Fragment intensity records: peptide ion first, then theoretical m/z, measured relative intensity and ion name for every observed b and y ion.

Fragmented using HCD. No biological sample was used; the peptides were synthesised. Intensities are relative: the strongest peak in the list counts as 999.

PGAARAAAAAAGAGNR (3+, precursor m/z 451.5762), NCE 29
155.081 <77> [b2],
175.119 <43> [y1],
209.114 <14> [y4²⁺],
226.119 <40> [b3],
227.132 <16> [b5²⁺],
237.625 <25> [y5²⁺],
262.651 <7> [b6²⁺],
273.143 <92> [y6²⁺],
289.162 <15> [y2],
297.156 <7> [b4],
298.169 <121> [b7²⁺],
308.662 <20> [y7²⁺],
333.688 <249> [b8²⁺],
344.180 <10> [y8²⁺],
346.183 <192> [y3],
369.206 <554> [b9²⁺],
404.725 <499> [b10²⁺],
417.220 <202> [y4],
440.243 <122> [b11²⁺],
453.257 <10> [b5],
468.754 <63> [b12²⁺],
474.242 <999> [y5],
532.783 <8> [b14²⁺],
545.279 <584> [y6],
564.305 <49> [y13²⁺],
595.331 <56> [b7],
599.824 <216> [y14²⁺],
616.316 <222> [y7],
628.334 <979> [y15²⁺],
666.368 <159> [b8],
687.353 <75> [y8],
737.405 <298> [b9],
758.390 <27> [y9],
808.442 <264> [b10],
879.480 <20> [b11],
936.501 <18> [b12]

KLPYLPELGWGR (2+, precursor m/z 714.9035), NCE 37
175.119 <50> [y1],
232.140 <24> [y2],
242.186 <48> [b2],
339.239 <5> [b3],
407.714 <76> [y7²⁺],
418.220 <18> [y3],
464.256 <15> [y8²⁺],
475.241 <68> [y4],
588.325 <170> [y5],
594.314 <15> [y10²⁺],
615.386 <4> [b5],
717.368 <51> [y6],
814.421 <999> [y7],
927.505 <214> [y8],
1090.568 <131> [y9],
1187.621 <448> [y10],
1300.705 <29> [y11]

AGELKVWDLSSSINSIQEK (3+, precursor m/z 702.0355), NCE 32
129.066 <161> [b2],
147.113 <428> [y1],
258.108 <202> [b3],
276.155 <107> [y2],
371.193 <86> [b4],
404.214 <167> [y3],
416.232 <70> [y7²⁺],
450.235 <139> [b8²⁺],
499.287 <68> [b5],
506.777 <134> [b9²⁺],
517.298 <195> [y4],
550.293 <171> [b10²⁺],
598.356 <91> [b6],
603.322 <85> [y11²⁺],
604.330 <255> [y5],
693.867 <268> [b13²⁺],
718.373 <999> [y6],
784.435 <161> [b7],
831.457 <348> [y7],
899.462 <627> [b8],
918.489 <326> [y8],
988.520 <102> [y17²⁺],
1005.521 <377> [y9],
1012.546 <299> [b9],
1092.553 <195> [y10],
1099.578 <96> [b10]

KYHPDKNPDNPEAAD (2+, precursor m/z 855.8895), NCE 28
205.082 <21> [y2],
276.119 <22> [y3],
292.166 <83> [b2],
429.224 <599> [b3],
502.214 <479> [y5],
526.277 <14> [b4],
605.286 <65> [b10²⁺],
616.257 <121> [y6],
641.304 <103> [b5],
641.781 <12> [y12²⁺],
653.812 <75> [b11²⁺],
710.310 <396> [y13²⁺],
718.334 <483> [b12²⁺],
753.852 <942> [b13²⁺],
769.399 <79> [b6],
789.371 <999> [b14²⁺],
791.842 <101> [y14²⁺],
828.337 <174> [y8],
883.442 <102> [b7],
942.380 <45> [y9],
1070.475 <57> [y10],
1095.522 <137> [b9],
1185.502 <12> [y11],
1209.565 <256> [b10],
1282.555 <240> [y12],
1419.614 <17> [y13]

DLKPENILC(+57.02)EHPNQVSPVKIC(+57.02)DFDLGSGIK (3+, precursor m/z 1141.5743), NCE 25
357.213 <261> [b3],
574.356 <483> [y6],
810.436 <151> [b7],
818.424 <367> [y15²⁺],
836.451 <177> [y8],
867.958 <196> [y16²⁺],
894.441 <179> [b15²⁺],
1037.536 <534> [y19²⁺],
1100.065 <170> [b19²⁺],
1106.065 <271> [y20²⁺],
1156.607 <243> [b20²⁺],
1212.593 <198> [b10],
1250.602 <186> [y22²⁺],
1294.136 <147> [b22²⁺],
1349.652 <218> [b11],
1533.755 <999> [y27²⁺],
1635.841 <246> [y15]

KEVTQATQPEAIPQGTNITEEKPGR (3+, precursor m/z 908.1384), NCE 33
175.119 <105> [y1],
232.140 <32> [y2],
258.145 <42> [b2],
293.663 <31> [b5²⁺],
293.669 <31> [y5²⁺],
329.193 <734> [y3],
357.213 <140> [b3],
379.706 <45> [b7²⁺],
443.735 <48> [b8²⁺],
457.288 <320> [y4],
492.261 <50> [b9²⁺],
556.783 <90> [b10²⁺],
586.320 <380> [b5],
586.331 <380> [y5],
592.301 <62> [b11²⁺],
601.312 <101> [y11²⁺],
657.357 <273> [b6],
665.341 <47> [y12²⁺],
713.868 <903> [y13²⁺],
715.373 <267> [y6],
758.404 <184> [b7],
816.421 <580> [y7],
870.450 <120> [y16²⁺],
886.463 <999> [b8],
929.505 <158> [y8],
1043.548 <165> [y9],
1112.558 <83> [b10],
1144.596 <89> [y10],
1183.595 <312> [b11],
1183.601 <312> [y22²⁺],
1201.617 <339> [y11],
1296.679 <178> [b12],
1329.676 <64> [y12],
1426.729 <528> [y13]